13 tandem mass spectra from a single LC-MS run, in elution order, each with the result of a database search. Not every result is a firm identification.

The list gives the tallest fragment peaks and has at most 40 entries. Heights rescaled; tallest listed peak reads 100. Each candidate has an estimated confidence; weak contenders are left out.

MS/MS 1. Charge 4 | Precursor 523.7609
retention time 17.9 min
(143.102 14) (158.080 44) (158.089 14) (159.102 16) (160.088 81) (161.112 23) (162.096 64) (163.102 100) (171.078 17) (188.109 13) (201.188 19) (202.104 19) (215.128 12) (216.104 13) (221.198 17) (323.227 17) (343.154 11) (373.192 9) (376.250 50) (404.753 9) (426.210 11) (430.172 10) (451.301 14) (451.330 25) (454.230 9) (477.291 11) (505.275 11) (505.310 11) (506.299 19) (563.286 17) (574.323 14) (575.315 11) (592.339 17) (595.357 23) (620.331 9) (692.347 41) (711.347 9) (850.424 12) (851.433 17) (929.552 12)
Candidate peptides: no confident match
Neutral mass: 2091.014 Da

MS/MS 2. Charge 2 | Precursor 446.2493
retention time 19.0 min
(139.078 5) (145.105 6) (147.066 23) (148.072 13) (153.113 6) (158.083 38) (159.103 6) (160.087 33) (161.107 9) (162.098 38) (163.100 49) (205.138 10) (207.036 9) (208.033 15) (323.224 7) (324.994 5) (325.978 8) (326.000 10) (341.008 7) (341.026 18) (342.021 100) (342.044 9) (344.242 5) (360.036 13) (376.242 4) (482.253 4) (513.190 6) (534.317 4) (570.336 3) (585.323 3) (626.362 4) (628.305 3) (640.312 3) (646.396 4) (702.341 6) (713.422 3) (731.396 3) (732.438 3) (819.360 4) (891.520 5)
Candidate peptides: no confident match
Neutral mass: 890.484 Da

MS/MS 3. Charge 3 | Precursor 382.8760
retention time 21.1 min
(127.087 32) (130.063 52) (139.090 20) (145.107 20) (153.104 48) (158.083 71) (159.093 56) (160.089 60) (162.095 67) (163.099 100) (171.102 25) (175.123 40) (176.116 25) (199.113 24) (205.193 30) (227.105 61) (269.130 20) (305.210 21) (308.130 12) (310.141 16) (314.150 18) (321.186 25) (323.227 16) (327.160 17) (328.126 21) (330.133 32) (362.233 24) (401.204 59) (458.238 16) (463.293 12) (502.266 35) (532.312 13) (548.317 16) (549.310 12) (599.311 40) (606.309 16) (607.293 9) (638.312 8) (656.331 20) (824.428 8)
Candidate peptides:
1. [iTRAQ8plex]-WGPTPER [55%]
2. other [45%]
Neutral mass: 1145.606 Da
Peak assignments: 159.09 [immonium W], 599.31 [y5], 502.27 [y4], 656.33 [y6], 548.32 [b2], 463.29 [a1]

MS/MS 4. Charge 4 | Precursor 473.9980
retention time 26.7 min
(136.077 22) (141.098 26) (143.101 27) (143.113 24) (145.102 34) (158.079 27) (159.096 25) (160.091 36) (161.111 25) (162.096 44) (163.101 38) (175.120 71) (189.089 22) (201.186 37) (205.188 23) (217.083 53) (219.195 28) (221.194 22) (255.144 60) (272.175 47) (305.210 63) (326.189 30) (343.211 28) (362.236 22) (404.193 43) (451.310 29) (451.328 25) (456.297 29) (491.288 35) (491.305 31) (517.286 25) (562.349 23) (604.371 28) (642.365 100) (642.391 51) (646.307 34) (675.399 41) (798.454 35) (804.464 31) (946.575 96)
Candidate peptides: unknown
Neutral mass: 1891.963 Da

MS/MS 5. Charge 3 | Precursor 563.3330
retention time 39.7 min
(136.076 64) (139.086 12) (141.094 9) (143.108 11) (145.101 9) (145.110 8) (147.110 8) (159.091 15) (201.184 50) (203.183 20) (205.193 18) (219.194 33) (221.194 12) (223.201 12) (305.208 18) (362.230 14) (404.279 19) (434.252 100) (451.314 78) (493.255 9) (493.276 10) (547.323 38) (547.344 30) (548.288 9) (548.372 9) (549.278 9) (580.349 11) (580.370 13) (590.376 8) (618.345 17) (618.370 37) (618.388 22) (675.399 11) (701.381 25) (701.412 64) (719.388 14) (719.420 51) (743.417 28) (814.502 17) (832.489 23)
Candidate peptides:
1. [iTRAQ8plex]-EIATLIYEK[iTRAQ8plex] [90%]
Chemical formula: C64[13C]14H130N16[15N]2O22 | Neutral mass: 1686.977 Da
Peak assignments: 434.25 [b1], 451.31 [y1], 136.08 [immonium Y], 701.41 [b4-H2O], 719.42 [b4], 618.37 [b3], 547.34 [b2], 743.42 [y3], 832.49 [b5], 305.21 [whole tag], 814.50 [b5-H2O], 580.35 [y2], 590.38 [a3]

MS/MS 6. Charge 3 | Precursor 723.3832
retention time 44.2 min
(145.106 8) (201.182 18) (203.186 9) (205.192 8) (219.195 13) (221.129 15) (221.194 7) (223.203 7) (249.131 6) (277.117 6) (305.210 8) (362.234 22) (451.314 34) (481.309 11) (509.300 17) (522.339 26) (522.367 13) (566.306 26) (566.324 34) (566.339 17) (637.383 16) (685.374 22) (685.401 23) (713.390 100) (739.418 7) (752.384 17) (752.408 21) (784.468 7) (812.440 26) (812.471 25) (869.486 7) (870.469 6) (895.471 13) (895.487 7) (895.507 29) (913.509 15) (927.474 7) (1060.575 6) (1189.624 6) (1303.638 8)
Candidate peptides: no confident match
Neutral mass: 2167.128 Da

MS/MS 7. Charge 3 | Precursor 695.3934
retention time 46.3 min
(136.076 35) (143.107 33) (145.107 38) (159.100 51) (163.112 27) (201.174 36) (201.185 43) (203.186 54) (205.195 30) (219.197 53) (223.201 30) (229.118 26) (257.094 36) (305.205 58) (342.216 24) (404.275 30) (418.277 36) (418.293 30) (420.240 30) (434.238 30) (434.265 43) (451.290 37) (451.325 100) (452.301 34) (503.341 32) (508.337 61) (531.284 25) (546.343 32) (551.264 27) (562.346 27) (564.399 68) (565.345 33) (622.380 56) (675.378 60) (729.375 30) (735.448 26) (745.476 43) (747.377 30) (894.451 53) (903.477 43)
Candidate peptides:
1. [iTRAQ8plex]-VVIELFDNDQVGK[iTRAQ8plex] [40%]
2. other [60%]
Neutral mass: 2083.158 Da
Peak assignments: 451.33 [y1], 508.34 [y2], 745.48 [b4], 503.34 [b2], 404.28 [b1], 531.28 [y7-H2O++]

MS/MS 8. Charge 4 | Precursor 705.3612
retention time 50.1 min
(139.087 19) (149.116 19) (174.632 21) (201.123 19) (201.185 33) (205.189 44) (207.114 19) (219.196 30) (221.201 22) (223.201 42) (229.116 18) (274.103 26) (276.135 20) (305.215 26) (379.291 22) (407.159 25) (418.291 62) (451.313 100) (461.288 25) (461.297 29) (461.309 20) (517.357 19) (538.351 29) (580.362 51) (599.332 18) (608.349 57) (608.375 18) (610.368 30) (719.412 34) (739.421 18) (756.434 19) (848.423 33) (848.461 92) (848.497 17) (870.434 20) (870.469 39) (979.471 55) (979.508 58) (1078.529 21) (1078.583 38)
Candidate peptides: no peptide assigned
Neutral mass: 2817.416 Da

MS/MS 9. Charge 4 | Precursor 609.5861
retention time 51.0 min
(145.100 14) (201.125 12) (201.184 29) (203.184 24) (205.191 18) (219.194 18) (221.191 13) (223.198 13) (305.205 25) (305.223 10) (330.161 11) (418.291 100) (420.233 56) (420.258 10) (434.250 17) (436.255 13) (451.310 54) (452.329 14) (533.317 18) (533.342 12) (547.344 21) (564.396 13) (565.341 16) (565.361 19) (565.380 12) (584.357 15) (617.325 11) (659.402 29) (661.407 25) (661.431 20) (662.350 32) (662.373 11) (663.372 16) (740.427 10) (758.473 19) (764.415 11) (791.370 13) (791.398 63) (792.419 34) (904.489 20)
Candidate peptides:
1. [iTRAQ8plex]-LPSGVFSLEFQDFVNK[iTRAQ8plex] [80%]
2. other [20%]
Neutral mass: 2434.315 Da
Peak assignments: 418.29 [b1], 451.31 [y1], 659.40 [b4], 758.47 [b5], 565.36 [y2]

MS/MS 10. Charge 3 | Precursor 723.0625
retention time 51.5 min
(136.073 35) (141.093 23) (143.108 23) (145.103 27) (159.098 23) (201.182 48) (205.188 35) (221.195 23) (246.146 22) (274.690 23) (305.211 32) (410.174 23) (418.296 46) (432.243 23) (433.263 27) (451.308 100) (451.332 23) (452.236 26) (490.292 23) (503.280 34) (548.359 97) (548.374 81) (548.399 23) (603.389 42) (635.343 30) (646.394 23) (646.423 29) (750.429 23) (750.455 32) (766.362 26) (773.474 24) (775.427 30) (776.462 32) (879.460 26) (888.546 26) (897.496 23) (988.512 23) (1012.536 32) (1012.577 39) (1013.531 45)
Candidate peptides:
1. [iTRAQ8plex]-QGLFFDMEAYLPK[iTRAQ8plex] [40%]
2. other [60%]
Neutral mass: 2166.166 Da
Peak assignments: 548.37 [y2], 603.39 [b3], 136.07 [immonium Y], 305.21 [whole tag], 750.46 [b4], 1012.54 [b6], 433.26 [b1], 274.69 [y2++], 410.17 [internal FFD], 490.29 [b2]

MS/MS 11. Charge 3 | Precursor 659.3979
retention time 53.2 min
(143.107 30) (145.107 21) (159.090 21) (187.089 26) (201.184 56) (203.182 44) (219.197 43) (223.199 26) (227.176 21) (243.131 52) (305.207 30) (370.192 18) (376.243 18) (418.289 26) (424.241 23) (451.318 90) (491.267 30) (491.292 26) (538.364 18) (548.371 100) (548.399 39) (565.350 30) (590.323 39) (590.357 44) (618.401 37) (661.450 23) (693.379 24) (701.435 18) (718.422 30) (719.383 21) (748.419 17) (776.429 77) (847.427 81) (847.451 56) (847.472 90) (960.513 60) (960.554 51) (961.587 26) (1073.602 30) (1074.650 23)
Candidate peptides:
1. [iTRAQ8plex]-GEVWALLLEIPK[iTRAQ8plex] [75%]
2. other [25%]
Neutral mass: 1975.172 Da
Peak assignments: 548.37 [y2], 451.32 [y1], 776.43 [b4], 847.45 [b5], 960.55 [b6], 590.36 [b3], 661.45 [y3], 159.09 [immonium W]

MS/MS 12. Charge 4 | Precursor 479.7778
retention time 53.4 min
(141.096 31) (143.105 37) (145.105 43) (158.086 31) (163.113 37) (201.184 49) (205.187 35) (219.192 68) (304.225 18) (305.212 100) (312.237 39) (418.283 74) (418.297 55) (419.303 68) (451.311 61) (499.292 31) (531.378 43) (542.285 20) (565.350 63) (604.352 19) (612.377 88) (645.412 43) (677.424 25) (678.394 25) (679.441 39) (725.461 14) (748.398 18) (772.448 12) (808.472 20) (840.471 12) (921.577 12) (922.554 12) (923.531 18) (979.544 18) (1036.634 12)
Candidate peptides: no confident match
Neutral mass: 1915.082 Da

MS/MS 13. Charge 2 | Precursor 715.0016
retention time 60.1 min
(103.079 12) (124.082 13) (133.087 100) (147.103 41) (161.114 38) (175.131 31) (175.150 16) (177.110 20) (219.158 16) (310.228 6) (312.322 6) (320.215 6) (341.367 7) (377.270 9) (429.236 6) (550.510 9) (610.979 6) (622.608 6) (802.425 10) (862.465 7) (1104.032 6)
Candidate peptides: none found
Neutral mass: 1427.989 Da

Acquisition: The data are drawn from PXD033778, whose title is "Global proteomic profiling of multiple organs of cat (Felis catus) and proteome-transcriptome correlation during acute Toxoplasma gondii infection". The sample under study is from Felis catus. Sample details: time: 7 days post-infection. Proteolytic enzyme: trypsin. Instrument | TripleTOF 5600.